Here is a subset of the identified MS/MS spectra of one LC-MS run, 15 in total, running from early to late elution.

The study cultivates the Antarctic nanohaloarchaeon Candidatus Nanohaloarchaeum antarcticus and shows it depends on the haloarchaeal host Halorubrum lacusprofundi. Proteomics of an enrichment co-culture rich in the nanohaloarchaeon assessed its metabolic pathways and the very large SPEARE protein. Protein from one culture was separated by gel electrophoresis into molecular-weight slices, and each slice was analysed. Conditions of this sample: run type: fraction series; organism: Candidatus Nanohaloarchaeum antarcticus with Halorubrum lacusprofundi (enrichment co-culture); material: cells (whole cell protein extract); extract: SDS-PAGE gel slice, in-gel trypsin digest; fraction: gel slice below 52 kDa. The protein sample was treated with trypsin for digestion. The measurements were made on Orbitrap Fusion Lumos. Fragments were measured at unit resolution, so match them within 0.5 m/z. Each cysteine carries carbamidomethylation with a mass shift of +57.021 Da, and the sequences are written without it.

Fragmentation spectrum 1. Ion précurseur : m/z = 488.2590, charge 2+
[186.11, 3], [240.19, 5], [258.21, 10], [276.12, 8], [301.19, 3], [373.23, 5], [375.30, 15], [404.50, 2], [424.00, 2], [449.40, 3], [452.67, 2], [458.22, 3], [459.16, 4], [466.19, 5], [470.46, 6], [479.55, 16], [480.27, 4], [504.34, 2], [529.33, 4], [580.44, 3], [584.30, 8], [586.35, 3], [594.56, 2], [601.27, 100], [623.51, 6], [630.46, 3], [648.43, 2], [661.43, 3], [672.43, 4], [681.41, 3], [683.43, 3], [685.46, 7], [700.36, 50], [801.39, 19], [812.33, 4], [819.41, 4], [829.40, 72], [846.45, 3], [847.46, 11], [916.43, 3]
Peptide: RSEIDVEK
Chance of being right: 99%
Molecular formula: C40H70N12O16 | Precursor error: +0.2 ppm | Matched intensity: 77% | Precursor neutral mass: 974.503 Da
What each peak is: [(276.12, "y2+"), (375.30, "y3+"), (819.41, "y7+"), (373.23, "b3+"), (601.27, "b5+"), (700.36, "b6+"), (829.40, "b7+"), (258.21, "y2-H2O+"), (586.35, "y5-NH3+"), (584.30, "b5-NH3+"), (683.43, "b6-NH3+"), (812.33, "b7-NH3+"), (672.43, "a6+"), (801.39, "y7-H2O+ or a7+"), (479.55, "precursor-H2O++")]

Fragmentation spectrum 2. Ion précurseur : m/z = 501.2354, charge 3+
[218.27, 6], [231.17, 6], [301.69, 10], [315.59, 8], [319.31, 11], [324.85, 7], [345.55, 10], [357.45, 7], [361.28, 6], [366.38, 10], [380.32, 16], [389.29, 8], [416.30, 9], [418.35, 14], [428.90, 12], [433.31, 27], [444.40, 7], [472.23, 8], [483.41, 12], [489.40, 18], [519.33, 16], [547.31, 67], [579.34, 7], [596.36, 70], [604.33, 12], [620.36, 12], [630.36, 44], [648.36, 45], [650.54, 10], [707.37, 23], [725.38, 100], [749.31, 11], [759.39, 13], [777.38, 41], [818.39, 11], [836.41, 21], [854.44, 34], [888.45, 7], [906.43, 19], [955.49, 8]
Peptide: GRFGETEEYNTAK
Chance of being right: 99%
Molecular formula: C64H96N18O24 | Precursor error: -0.1 ppm | Matched intensity: 79% | Precursor neutral mass: 1500.684 Da
What each peak is: [(218.27, "y2+"), (319.31, "y3+"), (433.31, "y4+"), (596.36, "y5+"), (725.38, "y6+"), (854.44, "y7+"), (955.49, "y8+"), (361.28, "b3+"), (418.35, "b4+"), (547.31, "b5+"), (648.36, "b6+"), (324.85, "b6++"), (777.38, "b7+"), (389.29, "b7++"), (906.43, "b8+"), (416.30, "y4-NH3+"), (579.34, "y5-NH3+"), (707.37, "y6-H2O+"), (836.41, "y7-H2O+"), (630.36, "b6-H2O+"), (759.39, "b7-H2O+"), (380.32, "b7-H2O++"), (888.45, "b8-H2O+"), (519.33, "a5+")]

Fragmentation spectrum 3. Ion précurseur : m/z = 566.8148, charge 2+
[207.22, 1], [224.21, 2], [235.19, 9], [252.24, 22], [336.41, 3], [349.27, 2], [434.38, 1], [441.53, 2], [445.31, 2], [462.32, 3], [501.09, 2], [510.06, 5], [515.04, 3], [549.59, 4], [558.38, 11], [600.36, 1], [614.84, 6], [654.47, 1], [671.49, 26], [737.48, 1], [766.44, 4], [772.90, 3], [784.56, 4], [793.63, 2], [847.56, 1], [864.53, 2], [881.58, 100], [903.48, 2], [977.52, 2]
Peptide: NHPIPVGGSVR
Chance of being right: 99%
Molecular formula: C49H81N17O14 | Precursor error: +0.1 ppm | Matched intensity: 82% | Precursor neutral mass: 1131.615 Da
What each peak is: [(671.49, "y7+"), (336.41, "y7++"), (784.56, "y8+"), (881.58, "y9+"), (510.06, "y10++"), (252.24, "b2+"), (349.27, "b3+"), (462.32, "b4+"), (766.44, "y8-H2O+"), (864.53, "y9-NH3+"), (501.09, "y10-H2O++"), (235.19, "b2-NH3+"), (445.31, "b4-NH3+"), (224.21, "a2+")]

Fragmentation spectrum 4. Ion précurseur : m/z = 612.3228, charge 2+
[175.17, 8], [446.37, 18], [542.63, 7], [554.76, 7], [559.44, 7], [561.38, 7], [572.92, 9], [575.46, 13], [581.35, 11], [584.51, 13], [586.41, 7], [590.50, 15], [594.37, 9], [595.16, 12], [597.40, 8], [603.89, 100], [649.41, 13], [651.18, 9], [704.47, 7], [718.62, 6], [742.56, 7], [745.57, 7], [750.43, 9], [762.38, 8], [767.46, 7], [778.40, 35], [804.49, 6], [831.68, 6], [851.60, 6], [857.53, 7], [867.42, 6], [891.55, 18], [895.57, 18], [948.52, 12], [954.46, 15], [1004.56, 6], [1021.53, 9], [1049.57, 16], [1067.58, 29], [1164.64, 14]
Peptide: RLSYEEIGTR
Chance of being right: 99%
Molecular formula: C52H86N16O18 | Precursor error: +0.4 ppm | Matched intensity: 40% | Precursor neutral mass: 1222.631 Da
What each peak is: [(175.17, "y1+"), (446.37, "y4+"), (575.46, "y5+"), (704.47, "y6+"), (867.42, "y7+"), (954.46, "y8+"), (1067.58, "y9+"), (649.41, "b5+"), (778.40, "b6+"), (891.55, "b7+"), (948.52, "b8+"), (1049.57, "b9+"), (750.43, "a6+"), (1021.53, "a9+")]

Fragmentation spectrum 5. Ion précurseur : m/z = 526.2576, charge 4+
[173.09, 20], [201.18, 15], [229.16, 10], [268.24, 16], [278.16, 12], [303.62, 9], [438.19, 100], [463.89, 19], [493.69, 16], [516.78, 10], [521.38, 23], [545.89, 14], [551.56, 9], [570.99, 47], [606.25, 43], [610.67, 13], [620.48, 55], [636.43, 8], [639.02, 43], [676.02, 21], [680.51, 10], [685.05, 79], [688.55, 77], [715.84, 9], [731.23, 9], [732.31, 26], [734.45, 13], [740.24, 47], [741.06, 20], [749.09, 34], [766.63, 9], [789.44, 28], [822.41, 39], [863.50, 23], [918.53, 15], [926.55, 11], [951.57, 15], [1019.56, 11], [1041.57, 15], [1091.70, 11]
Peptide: HNGEPAQEVVDHGQGVAVMK
Chance of being right: 99%
Molecular formula: C88H140N28O30S | Precursor error: +0.1 ppm | Matched intensity: 57% | Precursor neutral mass: 2101.001 Da
What each peak is: [(278.16, "y2+"), (732.31, "y7+"), (789.44, "y8+"), (926.55, "y9+"), (463.89, "y9++"), (1041.57, "y10+"), (521.38, "y10++"), (570.99, "y11++"), (620.48, "y12++"), (685.05, "y13++"), (749.09, "y14++"), (438.19, "b4+"), (268.24, "b5++"), (606.25, "b6+"), (303.62, "b6++"), (734.45, "b7+"), (676.02, "y13-H2O++"), (863.50, "b17++ or b8+")]

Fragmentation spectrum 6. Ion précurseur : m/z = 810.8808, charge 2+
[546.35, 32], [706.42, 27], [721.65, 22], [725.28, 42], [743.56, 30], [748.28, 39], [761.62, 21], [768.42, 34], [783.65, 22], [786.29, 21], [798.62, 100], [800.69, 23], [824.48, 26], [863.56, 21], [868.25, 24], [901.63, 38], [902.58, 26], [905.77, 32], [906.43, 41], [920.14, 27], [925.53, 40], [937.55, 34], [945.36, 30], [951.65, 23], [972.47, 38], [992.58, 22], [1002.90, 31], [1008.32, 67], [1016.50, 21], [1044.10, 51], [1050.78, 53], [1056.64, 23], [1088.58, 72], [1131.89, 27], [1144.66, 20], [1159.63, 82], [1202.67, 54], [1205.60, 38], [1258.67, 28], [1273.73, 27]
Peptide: AGSM(+15.99)VAYTGDISFTGK
Chance of being right: 90%
Molecular formula: C70H109N17O25S | Precursor error: -1.9 ppm | Matched intensity: 17% | Precursor neutral mass: 1619.747 Da
What each peak is: [(824.48, "y8+"), (925.53, "y9+"), (1088.58, "y10+"), (1159.63, "y11+"), (1258.67, "y12+")]

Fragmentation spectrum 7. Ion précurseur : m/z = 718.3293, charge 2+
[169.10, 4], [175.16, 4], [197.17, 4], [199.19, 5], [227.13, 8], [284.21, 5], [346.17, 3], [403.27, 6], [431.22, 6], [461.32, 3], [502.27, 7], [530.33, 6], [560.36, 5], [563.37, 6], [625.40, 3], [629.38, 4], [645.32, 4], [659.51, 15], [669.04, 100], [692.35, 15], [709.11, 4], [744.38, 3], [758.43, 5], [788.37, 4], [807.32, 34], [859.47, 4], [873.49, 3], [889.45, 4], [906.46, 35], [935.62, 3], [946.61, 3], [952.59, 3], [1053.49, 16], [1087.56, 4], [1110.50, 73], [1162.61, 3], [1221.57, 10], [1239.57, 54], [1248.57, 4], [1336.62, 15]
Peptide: VPEGFVDECLDR
Chance of being right: 95%
Molecular formula: C61H94N16O22S | Precursor error: -0.6 ppm | Matched intensity: 81% | Precursor neutral mass: 1434.644 Da
What each peak is: [(175.16, "y1+"), (403.27, "y3+"), (563.37, "y4+"), (692.35, "y5+"), (807.32, "y6+"), (906.46, "y7+"), (1053.49, "y8+"), (1110.50, "y9+"), (1239.57, "y10+"), (1336.62, "y11+"), (669.04, "y11++"), (197.17, "b2+"), (530.33, "b5+"), (629.38, "b6+"), (744.38, "b7+"), (873.49, "b8+"), (889.45, "y7-NH3+"), (1221.57, "y10-H2O+"), (169.10, "a2+"), (502.27, "a5+")]

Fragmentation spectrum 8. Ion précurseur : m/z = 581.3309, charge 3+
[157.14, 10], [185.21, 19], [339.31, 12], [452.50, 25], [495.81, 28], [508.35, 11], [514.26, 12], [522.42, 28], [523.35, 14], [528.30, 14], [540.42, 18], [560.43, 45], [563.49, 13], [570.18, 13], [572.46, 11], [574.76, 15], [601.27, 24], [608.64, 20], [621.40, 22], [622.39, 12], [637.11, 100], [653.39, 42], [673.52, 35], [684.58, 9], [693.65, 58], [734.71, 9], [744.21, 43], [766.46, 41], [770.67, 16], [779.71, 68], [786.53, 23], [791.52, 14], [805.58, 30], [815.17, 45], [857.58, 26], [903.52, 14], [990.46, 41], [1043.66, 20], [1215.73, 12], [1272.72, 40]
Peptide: IAATIGGDGEALIGTVRK
Chance of being right: 99%
Molecular formula: C75H132N22O25 | Precursor error: -1.4 ppm | Matched intensity: 60% | Precursor neutral mass: 1740.971 Da
What each peak is: [(560.43, "y5+"), (673.52, "y6+"), (786.53, "y7+"), (857.58, "y8+"), (1043.66, "y10+"), (522.42, "y10++"), (1215.73, "y12+"), (608.64, "y12++"), (1272.72, "y13+"), (637.11, "y13++"), (693.65, "y14++"), (744.21, "y15++"), (779.71, "y16++"), (815.17, "y17++"), (185.21, "b2+"), (684.58, "y14-H2O++"), (770.67, "y16-H2O++"), (339.31, "b4-H2O+"), (157.14, "a2+")]

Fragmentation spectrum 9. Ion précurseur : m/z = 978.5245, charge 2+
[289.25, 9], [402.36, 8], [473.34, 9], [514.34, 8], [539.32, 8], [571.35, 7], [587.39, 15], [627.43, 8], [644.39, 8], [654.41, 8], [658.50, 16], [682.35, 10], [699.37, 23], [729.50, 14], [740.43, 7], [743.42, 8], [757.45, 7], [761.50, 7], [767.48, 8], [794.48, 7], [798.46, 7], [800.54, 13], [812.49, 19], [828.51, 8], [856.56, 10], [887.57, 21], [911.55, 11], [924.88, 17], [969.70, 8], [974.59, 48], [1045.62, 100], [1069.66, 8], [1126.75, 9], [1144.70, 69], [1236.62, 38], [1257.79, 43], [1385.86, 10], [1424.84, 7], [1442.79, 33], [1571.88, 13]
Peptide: LAAEEGQLVASSAAANAIAAK
Chance of being right: 99%
Molecular formula: C83H142N24O30 | Precursor error: +1.1 ppm | Matched intensity: 78% | Precursor neutral mass: 1955.034 Da
What each peak is: [(289.25, "y3+"), (402.36, "y4+"), (473.34, "y5+"), (587.39, "y6+"), (658.50, "y7+"), (729.50, "y8+"), (800.54, "y9+"), (887.57, "y10+"), (974.59, "y11+"), (1045.62, "y12+"), (1144.70, "y13+"), (1257.79, "y14+"), (1385.86, "y15+"), (1442.79, "y16+"), (1571.88, "y17+"), (514.34, "b5+"), (571.35, "b6+"), (699.37, "b7+"), (812.49, "b8+"), (911.55, "b9+"), (1069.66, "b11+"), (1126.75, "y13-H2O+"), (1424.84, "y16-H2O+"), (682.35, "b7-NH3+"), (794.48, "b8-H2O+"), (969.70, "precursor-H2O++")]

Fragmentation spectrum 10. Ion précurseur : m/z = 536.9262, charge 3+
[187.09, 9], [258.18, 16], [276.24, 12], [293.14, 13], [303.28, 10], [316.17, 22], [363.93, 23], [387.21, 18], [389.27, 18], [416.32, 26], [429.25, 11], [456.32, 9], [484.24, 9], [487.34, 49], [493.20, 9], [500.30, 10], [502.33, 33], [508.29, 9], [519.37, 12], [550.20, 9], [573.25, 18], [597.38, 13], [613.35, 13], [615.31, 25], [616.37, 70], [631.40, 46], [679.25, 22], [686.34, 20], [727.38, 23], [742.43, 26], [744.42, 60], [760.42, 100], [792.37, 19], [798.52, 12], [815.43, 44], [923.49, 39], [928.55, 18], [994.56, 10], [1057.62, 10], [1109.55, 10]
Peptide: IDEAADAYEELLEK
Chance of being right: 99%
Molecular formula: C70H109N15O28 | Precursor error: +0.1 ppm | Matched intensity: 47% | Precursor neutral mass: 1607.757 Da
What each peak is: [(276.24, "y2+"), (389.27, "y3+"), (502.33, "y4+"), (631.40, "y5+"), (316.17, "y5++"), (760.42, "y6+"), (923.49, "y7+"), (994.56, "y8+"), (1109.55, "y9+"), (429.25, "b4+"), (500.30, "b5+"), (615.31, "b6+"), (686.34, "b7+"), (258.18, "y2-H2O+"), (613.35, "y5-H2O+"), (742.43, "y6-H2O+"), (416.32, "b8-H2O++")]

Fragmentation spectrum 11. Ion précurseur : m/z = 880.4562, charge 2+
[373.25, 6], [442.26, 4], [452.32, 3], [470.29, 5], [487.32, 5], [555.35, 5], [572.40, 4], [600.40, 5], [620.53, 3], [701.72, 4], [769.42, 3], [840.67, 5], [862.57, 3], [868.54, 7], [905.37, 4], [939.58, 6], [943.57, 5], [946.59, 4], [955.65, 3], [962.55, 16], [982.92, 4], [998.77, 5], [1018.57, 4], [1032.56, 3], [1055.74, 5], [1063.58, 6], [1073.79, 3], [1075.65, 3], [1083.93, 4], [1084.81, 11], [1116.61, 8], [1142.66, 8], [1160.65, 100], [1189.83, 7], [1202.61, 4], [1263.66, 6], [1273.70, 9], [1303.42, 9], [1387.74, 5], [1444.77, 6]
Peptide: LAMGNLPTPTYLDTPR
Chance of being right: 90%
Molecular formula: C78H126N20O24S | Precursor error: +0.2 ppm | Matched intensity: 51% | Precursor neutral mass: 1758.898 Da
What each peak is: [(962.55, "y8+"), (1063.58, "y9+"), (1160.65, "y10+"), (1273.70, "y11+"), (1444.77, "y13+"), (487.32, "b5+"), (600.40, "b6+"), (572.40, "a6+"), (1142.66, "y10-H2O+ or b11-NH3+")]

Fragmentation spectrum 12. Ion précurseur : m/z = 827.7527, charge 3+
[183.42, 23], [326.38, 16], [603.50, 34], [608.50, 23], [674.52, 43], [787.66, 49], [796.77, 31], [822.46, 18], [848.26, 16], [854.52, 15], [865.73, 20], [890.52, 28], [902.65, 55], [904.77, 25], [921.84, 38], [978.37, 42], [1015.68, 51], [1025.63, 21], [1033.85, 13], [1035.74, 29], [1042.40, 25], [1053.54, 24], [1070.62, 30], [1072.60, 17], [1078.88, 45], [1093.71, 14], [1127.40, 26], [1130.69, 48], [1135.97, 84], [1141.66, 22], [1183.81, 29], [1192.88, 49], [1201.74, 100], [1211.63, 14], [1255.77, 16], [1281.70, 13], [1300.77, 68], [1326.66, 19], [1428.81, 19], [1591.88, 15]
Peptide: PLDSNFTDYKVADIDLAGWGRK
Chance of being right: 99%
Molecular formula: C112H169N29O35 | Precursor error: +1.1 ppm | Matched intensity: 73% | Precursor neutral mass: 2480.236 Da
What each peak is: [(603.50, "y5+"), (674.52, "y6+"), (787.66, "y7+"), (902.65, "y8+"), (1015.68, "y9+"), (1130.69, "y10+"), (1201.74, "y11+"), (1300.77, "y12+"), (1428.81, "y13+"), (1591.88, "y14+"), (796.77, "y14++"), (978.37, "y17++"), (1078.88, "y19++"), (1135.97, "y20++"), (1192.88, "y21++"), (326.38, "b3+"), (890.52, "b8+"), (1053.54, "b9+"), (848.26, "b15++"), (1127.40, "y20-H2O++"), (183.42, "a2+"), (904.77, "y16++ or b16++"), (1183.81, "y21-H2O++ or y11-H2O+")]

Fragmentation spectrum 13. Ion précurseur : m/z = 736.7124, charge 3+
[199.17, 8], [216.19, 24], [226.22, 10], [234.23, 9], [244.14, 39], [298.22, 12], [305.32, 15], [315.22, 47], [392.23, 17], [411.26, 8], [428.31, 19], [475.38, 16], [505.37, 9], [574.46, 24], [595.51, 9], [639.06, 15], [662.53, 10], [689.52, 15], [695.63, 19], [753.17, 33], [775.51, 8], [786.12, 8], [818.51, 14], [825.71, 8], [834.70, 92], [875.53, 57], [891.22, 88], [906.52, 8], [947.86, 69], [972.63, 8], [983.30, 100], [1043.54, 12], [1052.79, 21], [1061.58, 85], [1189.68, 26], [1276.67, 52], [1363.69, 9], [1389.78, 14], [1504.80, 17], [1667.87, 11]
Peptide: NEALLYDISKWGEDVGIASK
Chance of being right: 99%
Molecular formula: C99H154N24O33 | Precursor error: +2.0 ppm | Matched intensity: 89% | Precursor neutral mass: 2207.115 Da
What each peak is: [(234.23, "y2+"), (305.32, "y3+"), (475.38, "y5+"), (574.46, "y6+"), (689.52, "y7+"), (818.51, "y8+"), (875.53, "y9+"), (1061.58, "y10+"), (1189.68, "y11+"), (595.51, "y11++"), (1276.67, "y12+"), (639.06, "y12++"), (1389.78, "y13+"), (695.63, "y13++"), (1504.80, "y14+"), (753.17, "y14++"), (1667.87, "y15+"), (834.70, "y15++"), (891.22, "y16++"), (947.86, "y17++"), (983.30, "y18++"), (244.14, "b2+"), (315.22, "b3+"), (428.31, "b4+"), (825.71, "y15-H2O++"), (226.22, "b2-H2O+"), (298.22, "b3-NH3+"), (411.26, "b4-NH3+"), (216.19, "a2+ or y2-H2O+")]

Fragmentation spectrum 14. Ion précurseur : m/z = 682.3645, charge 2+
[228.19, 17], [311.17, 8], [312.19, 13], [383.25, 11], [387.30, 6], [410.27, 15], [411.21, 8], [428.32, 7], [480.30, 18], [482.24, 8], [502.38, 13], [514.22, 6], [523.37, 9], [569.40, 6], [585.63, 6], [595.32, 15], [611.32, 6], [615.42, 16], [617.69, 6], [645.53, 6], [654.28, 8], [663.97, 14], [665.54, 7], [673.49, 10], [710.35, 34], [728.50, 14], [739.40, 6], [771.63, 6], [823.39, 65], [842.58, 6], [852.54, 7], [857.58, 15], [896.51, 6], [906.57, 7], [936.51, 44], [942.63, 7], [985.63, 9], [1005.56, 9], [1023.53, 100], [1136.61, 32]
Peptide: AGVLSLLDDFGTR
Chance of being right: 99%
Molecular formula: C60H98N16O20 | Precursor error: +0.1 ppm | Matched intensity: 62% | Precursor neutral mass: 1362.714 Da
What each peak is: [(480.30, "y4+"), (595.32, "y5+"), (710.35, "y6+"), (823.39, "y7+"), (936.51, "y8+"), (1023.53, "y9+"), (1136.61, "y10+"), (228.19, "b3+"), (428.32, "b5+"), (1005.56, "y9-H2O+"), (410.27, "b5-H2O+"), (523.37, "b6-H2O+"), (673.49, "precursor-H2O++")]

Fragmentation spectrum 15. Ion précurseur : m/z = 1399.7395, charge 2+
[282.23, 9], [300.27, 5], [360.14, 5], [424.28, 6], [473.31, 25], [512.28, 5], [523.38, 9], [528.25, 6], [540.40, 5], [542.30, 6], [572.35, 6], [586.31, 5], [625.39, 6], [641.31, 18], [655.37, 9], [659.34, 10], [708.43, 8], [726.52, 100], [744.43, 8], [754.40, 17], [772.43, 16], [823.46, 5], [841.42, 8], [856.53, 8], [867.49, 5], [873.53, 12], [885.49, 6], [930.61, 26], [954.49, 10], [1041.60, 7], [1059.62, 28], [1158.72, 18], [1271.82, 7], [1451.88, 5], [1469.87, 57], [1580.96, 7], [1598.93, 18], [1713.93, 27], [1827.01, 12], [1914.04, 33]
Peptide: ISVIDDEISLDEPTLVEGFPGVGLVGK
Chance of being right: 99%
Molecular formula: C126H204N28O43 | Precursor error: +0.3 ppm | Matched intensity: 84% | Precursor neutral mass: 2797.464 Da
What each peak is: [(473.31, "y5+"), (572.35, "y6+"), (726.52, "y8+"), (873.53, "y9+"), (930.61, "y10+"), (1059.62, "y11+"), (1158.72, "y12+"), (1271.82, "y13+"), (1469.87, "y15+"), (1598.93, "y16+"), (1713.93, "y17+"), (1827.01, "y18+"), (1914.04, "y19+"), (300.27, "b3+"), (528.25, "b5+"), (772.43, "b7+"), (885.49, "b8+"), (708.43, "y8-H2O+"), (856.53, "y9-NH3+"), (1041.60, "y11-H2O+"), (1451.88, "y15-H2O+"), (1580.96, "y16-H2O+"), (282.23, "b3-H2O+"), (625.39, "b6-H2O+"), (754.40, "b7-H2O+"), (867.49, "b8-H2O+"), (954.49, "b9-H2O+"), (744.43, "a7+")]